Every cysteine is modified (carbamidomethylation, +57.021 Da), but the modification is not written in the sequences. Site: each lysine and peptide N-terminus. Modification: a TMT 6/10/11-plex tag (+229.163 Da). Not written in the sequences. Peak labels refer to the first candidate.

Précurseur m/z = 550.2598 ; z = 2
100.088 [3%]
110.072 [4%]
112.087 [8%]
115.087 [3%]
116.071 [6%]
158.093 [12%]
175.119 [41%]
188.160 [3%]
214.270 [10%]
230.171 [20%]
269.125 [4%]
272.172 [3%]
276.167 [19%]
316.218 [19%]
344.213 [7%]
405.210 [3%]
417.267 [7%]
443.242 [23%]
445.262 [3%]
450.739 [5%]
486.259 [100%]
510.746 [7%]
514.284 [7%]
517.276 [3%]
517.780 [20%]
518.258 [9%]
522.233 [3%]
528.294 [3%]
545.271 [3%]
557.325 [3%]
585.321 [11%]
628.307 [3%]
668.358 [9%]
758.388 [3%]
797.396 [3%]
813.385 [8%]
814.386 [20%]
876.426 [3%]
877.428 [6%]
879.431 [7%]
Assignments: y1 +R at 175.119 | y4 +AM[Oxidation]E at 522.233 | b1 +N at 344.213 | y1-NH3 at 158.093 | y5-CH4SO at 545.271 | b3-CH4SO at 514.284 | b4-CH4SO at 585.321 | a1 at 316.218 | p-CH4SO(2+) at 518.258 | imm. R-NH3 at 112.087 | intact tag at 230.171
Proposed peptide: NM[Oxidation]SAM[Oxidation]ER - almost certain
Modifications: oxidation on M2 and oxidation on M5
Formula: C39[13C]4H75N12[15N]O16S2
Error: +4.5 ppm
Explained intensity: 33%
Bonds covered: 3 of 6
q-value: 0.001
Source protein: Actin-related protein 2/3 complex subunit 1A (Arpc1a, Q9R0Q6)
Location: 296-302
Taxon: Mus musculus
Neutral mass: 1098.505 Da

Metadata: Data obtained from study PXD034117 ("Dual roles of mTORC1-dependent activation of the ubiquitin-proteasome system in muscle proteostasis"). The biological material was derived from Mus musculus. Conditions of this sample: material: skeletal muscle. Digested with trypsin. The instrument was Q Exactive HF.